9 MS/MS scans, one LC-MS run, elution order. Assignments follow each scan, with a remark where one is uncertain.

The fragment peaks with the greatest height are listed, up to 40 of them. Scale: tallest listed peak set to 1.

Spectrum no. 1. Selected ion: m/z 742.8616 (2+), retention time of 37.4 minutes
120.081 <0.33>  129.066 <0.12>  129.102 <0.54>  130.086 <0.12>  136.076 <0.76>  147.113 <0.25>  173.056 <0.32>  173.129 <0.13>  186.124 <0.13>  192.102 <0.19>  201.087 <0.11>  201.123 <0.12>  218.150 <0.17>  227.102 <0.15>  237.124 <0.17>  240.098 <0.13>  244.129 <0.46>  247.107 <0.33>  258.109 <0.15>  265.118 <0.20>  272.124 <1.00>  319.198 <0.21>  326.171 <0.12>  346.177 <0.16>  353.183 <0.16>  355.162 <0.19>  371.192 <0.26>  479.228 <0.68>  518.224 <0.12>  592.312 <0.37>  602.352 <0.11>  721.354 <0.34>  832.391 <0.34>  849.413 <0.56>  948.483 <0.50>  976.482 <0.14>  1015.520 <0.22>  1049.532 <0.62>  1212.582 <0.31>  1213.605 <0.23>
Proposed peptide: DGVYTVQEIC(cam)TAK isolated at M+1 [0.99]
Formula: C63H102N16O23S; Protein's organism: Streptomyces peucetius; Measured neutral mass: 1483.709 Da (M+1 peak); Order taken from the database: D1-G2
Identified fragments:
y1-H2O: 129.102
y1-NH3: 130.086
immonium Y: 136.076
y1: 147.113
b2: 173.056
y2-NH3: 201.123
y2: 218.150
internal YT-CO: 237.124
internal QE-H2O: 240.098
a3: 244.129
internal YT-H2O: 247.107
internal QE: 258.109
internal YT: 265.118
b3: 272.124
y3: 319.198
internal QEI-H2O: 353.183
internal QEI: 371.192
y4: 479.228
b5-H2O: 518.224
y5: 592.312
y6: 721.354
y7-NH3: 832.391
y7: 849.413
y8: 948.483
y9: 1049.532
y10: 1212.582

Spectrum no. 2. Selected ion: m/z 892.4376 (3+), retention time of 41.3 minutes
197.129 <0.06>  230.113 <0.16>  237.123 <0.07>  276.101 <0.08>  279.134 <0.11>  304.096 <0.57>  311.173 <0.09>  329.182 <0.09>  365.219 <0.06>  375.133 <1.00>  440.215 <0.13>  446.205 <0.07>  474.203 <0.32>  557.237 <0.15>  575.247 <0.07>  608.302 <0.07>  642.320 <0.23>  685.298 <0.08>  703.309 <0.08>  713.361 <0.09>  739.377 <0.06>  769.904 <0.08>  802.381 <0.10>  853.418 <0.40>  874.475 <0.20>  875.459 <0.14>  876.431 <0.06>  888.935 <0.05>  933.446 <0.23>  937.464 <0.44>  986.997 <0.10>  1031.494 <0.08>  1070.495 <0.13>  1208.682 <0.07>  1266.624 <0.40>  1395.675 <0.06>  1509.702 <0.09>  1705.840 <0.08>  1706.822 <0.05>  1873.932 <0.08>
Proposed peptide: (cam)-MDAVTQVPAPVNEPVHGYAPGSPER [0.75]; or something unlisted [0.25]
Measured neutral mass: 2674.291 Da
Identified fragments:
internal VP: 197.129
internal TQ: 230.113
a2: 276.101
b2: 304.096
internal PVN: 311.173
internal VTQ: 329.182
internal VPAP: 365.219
b3: 375.133
internal PVNE: 440.215
a4: 446.205
b4: 474.203
b5-H2O: 557.237
b5: 575.247
internal PAPVNE: 608.302
y6: 642.320
b6-H2O: 685.298
b6: 703.309
y7: 713.361
b7: 802.381
y16++: 853.418
y8: 876.431
y17++: 888.935
y9: 933.446
y18++: 937.464
y19++: 986.997
y10: 1070.495
y12: 1266.624
y13: 1395.675
y14: 1509.702
y16: 1705.840
y18: 1873.932

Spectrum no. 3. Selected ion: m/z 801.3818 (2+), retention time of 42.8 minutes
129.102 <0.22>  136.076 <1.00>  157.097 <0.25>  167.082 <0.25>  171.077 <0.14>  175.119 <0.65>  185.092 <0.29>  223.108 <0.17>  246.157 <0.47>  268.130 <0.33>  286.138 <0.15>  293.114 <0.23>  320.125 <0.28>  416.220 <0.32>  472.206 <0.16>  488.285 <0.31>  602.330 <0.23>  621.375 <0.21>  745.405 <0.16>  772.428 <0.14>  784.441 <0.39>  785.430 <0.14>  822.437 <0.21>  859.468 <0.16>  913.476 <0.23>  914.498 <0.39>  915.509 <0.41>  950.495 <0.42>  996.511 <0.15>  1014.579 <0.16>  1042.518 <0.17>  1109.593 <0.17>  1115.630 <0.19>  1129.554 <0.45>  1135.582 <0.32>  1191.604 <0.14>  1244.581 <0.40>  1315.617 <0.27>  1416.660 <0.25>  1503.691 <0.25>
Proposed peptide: SSYEGQGAADAFSALK [0.60]; or something unlisted [0.40]
Measured neutral mass: 1600.749 Da
Identified fragments:
y1-H2O: 129.102
immonium Y: 136.076
b3-H2O: 320.125
y8: 822.437
y10: 950.495
y12: 1135.582

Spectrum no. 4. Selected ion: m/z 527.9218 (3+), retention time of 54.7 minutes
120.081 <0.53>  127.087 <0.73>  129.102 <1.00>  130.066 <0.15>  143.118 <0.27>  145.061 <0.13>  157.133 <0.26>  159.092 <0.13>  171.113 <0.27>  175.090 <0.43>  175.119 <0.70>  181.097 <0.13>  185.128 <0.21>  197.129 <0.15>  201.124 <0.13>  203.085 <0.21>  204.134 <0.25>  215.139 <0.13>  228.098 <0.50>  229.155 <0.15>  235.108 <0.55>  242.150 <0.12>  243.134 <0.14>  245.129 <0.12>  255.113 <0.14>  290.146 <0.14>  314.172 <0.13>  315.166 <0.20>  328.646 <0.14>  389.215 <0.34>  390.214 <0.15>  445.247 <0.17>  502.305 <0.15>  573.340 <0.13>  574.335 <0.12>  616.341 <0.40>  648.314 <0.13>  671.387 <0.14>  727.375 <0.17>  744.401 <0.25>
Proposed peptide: DFN(deam)SGAMIQNIVDR isolated at M+1 [0.75]; or DFNSGAMIQNIVDR isolated at M+2 [0.15]; or something unlisted [0.10]
A deamidated peptide is hard to tell from a heavier isotope of the unmodified one.
Protein's organism: Streptomyces peucetius; Measured neutral mass: 1580.744 Da (M+1 peak)
Identified fragments (top candidate):
immonium F: 120.081
y1: 175.119
a2: 235.108
y2: 290.146
y3: 389.215
y5: 616.341
y6-NH3: 727.375
y6: 744.401

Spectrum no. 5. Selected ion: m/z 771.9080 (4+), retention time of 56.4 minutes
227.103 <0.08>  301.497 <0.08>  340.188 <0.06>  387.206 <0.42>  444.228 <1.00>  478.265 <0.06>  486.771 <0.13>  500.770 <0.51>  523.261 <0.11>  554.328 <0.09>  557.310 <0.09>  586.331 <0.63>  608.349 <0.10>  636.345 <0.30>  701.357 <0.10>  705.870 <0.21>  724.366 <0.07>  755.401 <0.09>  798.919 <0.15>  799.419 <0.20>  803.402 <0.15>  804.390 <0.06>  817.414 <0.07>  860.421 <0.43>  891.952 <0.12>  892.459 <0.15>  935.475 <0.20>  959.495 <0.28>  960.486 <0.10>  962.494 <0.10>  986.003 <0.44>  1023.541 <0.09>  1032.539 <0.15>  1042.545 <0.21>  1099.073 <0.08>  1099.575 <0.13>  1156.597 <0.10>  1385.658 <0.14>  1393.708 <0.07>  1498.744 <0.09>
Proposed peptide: HAGGTVIHNLITSWSVPEVVREN(deam)GGTPVR isolated at M+1 [0.90]
Formula: C135H215N41O42; Measured neutral mass: 3083.603 Da (M+1 peak); Order taken from the database: H1-V6, P17-E22, G24-R29
Identified fragments:
internal PE: 227.103
b8++: 387.206
b9++: 444.228
b10++: 500.770
b6: 523.261
b11++: 557.310
y6: 586.331
a7: 608.349
b7: 636.345
y7: 701.357
y13++: 705.870
y14++: 755.401
y15++: 798.919
y15++ M+1: 799.419
y16++: 891.952
y16++ M+1: 892.459
y17++: 935.475
y18++: 986.003
y19++: 1042.545
y20++: 1099.073
y20++ M+1: 1099.575
y13-NH3: 1393.708

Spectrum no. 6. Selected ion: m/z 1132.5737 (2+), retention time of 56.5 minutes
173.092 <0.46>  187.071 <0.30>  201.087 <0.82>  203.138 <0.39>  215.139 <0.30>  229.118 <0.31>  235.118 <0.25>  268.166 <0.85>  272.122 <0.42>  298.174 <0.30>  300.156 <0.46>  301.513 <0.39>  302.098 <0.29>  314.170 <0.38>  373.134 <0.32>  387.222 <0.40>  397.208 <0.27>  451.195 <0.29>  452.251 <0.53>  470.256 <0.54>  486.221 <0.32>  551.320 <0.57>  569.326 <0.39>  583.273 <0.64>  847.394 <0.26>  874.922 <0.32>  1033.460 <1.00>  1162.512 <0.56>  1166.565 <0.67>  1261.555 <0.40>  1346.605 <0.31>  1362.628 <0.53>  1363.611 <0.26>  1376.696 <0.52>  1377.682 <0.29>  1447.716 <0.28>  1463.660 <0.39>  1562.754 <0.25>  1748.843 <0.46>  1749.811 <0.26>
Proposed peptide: ATLTTVEPHSEPIADADLAEAL [0.90]
Formula: C98H158N24O37; Measured neutral mass: 2263.133 Da; Order taken from the database: A1-T2, L3-T4, T5-E11, P12-I13, A16-D17, L18-E20, A21-L22
Identified fragments:
b2: 173.092
y2: 203.138
b3-H2O: 268.166
internal AEA: 272.122
internal IAD: 300.156
internal DAD: 302.098
y3-H2O: 314.170
internal ADAD: 373.134
b4: 387.222
internal PIAD: 397.208
internal EPHS: 451.195
b5-H2O: 470.256
b6-H2O: 569.326
internal PIADAD: 583.273
b17++: 874.922
b11: 1166.565
b13: 1376.696
b14: 1447.716
b15: 1562.754
b17: 1748.843

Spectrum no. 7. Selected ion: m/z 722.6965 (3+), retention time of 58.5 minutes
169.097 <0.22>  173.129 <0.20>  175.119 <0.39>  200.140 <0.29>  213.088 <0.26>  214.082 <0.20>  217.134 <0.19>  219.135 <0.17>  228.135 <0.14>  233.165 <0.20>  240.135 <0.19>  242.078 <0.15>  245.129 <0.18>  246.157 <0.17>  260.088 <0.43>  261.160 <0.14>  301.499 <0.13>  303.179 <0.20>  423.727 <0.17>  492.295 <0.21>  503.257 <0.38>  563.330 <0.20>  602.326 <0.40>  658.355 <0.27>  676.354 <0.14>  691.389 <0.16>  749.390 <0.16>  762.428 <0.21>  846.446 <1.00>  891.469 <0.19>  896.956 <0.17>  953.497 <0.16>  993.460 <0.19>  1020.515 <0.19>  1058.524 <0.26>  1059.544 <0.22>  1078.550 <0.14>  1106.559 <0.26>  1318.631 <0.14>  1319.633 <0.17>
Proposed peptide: FIC(cam)ALAPAATEEEAQAFVAR isolated at M+1 [0.99]
Formula: C96H149N25O30S; Protein's organism: Streptomyces peucetius; Measured neutral mass: 2165.068 Da (M+1 peak); Order taken from the database: F1-I2, C3-A6, P7-E11, F17-V18
Identified fragments:
y1: 175.119
a2: 233.165
internal APA: 240.135
y2: 246.157
b2: 261.160
y4: 492.295
y5: 563.330
b6: 676.354
y6: 691.389
y7: 762.428
y8: 891.469
y9: 1020.515

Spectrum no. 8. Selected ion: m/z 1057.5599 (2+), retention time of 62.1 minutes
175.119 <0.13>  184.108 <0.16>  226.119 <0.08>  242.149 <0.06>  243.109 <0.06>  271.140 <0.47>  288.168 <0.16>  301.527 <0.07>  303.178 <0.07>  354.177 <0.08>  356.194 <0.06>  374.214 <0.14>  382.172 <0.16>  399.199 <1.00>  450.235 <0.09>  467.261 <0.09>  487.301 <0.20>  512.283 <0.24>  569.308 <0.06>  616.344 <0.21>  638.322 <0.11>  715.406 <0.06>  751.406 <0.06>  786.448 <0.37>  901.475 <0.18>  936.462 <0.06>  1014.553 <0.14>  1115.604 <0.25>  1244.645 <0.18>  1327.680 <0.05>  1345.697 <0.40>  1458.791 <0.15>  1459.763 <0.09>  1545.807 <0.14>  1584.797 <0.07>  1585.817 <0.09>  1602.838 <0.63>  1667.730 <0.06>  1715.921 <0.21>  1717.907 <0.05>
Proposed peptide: (cam)-VNQIGSLTETLDAVELAQR [0.65]; or something unlisted [0.35]
Measured neutral mass: 2113.105 Da
Identified fragments:
y1: 175.119
internal QI: 242.149
internal NQ: 243.109
b2: 271.140
y2: 303.178
internal NQI: 356.194
y3: 374.214
b3-NH3: 382.172
b3: 399.199
y4: 487.301
b4: 512.283
b5: 569.308
y5: 616.344
b6-H2O: 638.322
y6: 715.406
b7-H2O: 751.406
y7: 786.448
y8: 901.475
y9: 1014.553
y10: 1115.604
y11: 1244.645
y12-H2O: 1327.680
y12: 1345.697
y13: 1458.791
y14: 1545.807
y15-NH3: 1585.817
y15: 1602.838
y16: 1715.921

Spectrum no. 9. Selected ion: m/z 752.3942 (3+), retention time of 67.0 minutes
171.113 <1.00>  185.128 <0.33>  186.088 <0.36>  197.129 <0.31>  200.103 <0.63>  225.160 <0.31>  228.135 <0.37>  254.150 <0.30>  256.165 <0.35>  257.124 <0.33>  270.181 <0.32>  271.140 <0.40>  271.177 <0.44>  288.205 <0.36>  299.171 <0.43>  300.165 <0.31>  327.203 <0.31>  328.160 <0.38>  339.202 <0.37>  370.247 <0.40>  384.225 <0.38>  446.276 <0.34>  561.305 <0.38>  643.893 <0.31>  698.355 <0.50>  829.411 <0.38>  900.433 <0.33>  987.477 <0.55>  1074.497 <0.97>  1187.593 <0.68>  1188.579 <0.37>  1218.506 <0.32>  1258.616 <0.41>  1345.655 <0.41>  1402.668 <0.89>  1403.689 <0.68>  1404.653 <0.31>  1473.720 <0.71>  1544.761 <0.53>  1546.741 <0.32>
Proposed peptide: GLVGAGAALAAGSALSSAMHDWLK isolated at M+1 [0.99]
Formula: C99H160N28O30S; Protein's organism: Streptomyces peucetius; Measured neutral mass: 2254.161 Da (M+1 peak); Order taken from the database: G1-L2, A5-L9, W22-K24
Identified fragments:
b2: 171.113
internal AL: 185.128
internal GAG: 186.088
internal AGA: 200.103
internal VGA: 228.135
internal AAL: 256.165
internal GAGA: 257.124
b3: 270.181
internal AGAA: 271.140
b4: 327.203
y3: 446.276
y4: 561.305
y5: 698.355
y6: 829.411
y7: 900.433
y8: 987.477
y9: 1074.497
y10: 1187.593
y11: 1258.616
y12: 1345.655
y13: 1402.668
y14: 1473.720
y15: 1544.761

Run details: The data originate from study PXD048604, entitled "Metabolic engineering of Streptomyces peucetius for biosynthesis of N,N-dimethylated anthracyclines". Derived from Streptomyces peucetius subsp. caesius. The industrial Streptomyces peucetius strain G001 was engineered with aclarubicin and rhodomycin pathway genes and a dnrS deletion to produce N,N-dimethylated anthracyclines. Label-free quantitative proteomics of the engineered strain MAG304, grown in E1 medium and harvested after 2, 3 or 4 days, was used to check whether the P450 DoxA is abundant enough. Digest: trypsin. Fragmentation: HCD; instrument: Q Exactive HF.